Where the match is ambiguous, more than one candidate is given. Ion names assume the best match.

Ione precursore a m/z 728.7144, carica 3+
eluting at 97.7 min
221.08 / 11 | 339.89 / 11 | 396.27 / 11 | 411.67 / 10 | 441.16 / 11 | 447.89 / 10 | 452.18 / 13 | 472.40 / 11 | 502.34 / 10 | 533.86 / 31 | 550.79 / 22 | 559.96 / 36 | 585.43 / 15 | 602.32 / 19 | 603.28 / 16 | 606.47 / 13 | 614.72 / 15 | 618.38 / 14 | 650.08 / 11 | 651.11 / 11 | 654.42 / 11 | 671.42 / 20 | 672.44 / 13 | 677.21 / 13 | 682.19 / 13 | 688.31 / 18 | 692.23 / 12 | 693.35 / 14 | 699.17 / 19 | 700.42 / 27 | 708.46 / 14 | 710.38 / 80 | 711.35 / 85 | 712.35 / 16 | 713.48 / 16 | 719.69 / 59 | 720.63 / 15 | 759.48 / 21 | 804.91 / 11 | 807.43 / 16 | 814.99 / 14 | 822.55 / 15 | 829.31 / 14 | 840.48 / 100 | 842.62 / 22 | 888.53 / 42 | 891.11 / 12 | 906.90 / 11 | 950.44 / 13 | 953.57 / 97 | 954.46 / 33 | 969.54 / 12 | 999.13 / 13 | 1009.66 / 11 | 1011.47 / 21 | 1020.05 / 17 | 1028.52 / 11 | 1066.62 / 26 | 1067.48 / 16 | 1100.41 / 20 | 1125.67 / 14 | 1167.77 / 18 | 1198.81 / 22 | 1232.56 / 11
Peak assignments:
ion	m/z
y6	654.42
y7	711.35
y8	840.48
y9	953.57
y10	1066.62
y10²⁺	533.86
y11	1167.77
y17²⁺	906.90
b4	502.34
b7	759.48
b8	888.53
b10²⁺	559.96
b16²⁺	891.11
y7-H2O	693.35
y8-H2O	822.55
y7+i	712.35
y9+i	954.46
y10+i	1067.48
Call: RTDETGVEETILEGHLGVTK
Confidence: 99%
Other contenders: n/a
Chemical formula: C92H154N26O35
Calculated monoisotopic mass: 2183.1070 Da
Bond coverage: 11 of 19
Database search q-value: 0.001
Taxon: Canis lupus
Observed mass: 2183.121 Da

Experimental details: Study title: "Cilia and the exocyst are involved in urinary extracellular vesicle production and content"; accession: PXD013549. The specimen is from Canis lupus familiaris. The sample: strain: MDCK; material: extracellular vesicles from conditioned medium; medium: MEM with 5% exosome-depleted FBS; extract: ultracentrifugation pellet, tryptic digest. Protein cleavage by trypsin. For these measurements the instrument was LTQ Orbitrap Elite. MS2 resolution: low (0.5 m/z tolerance).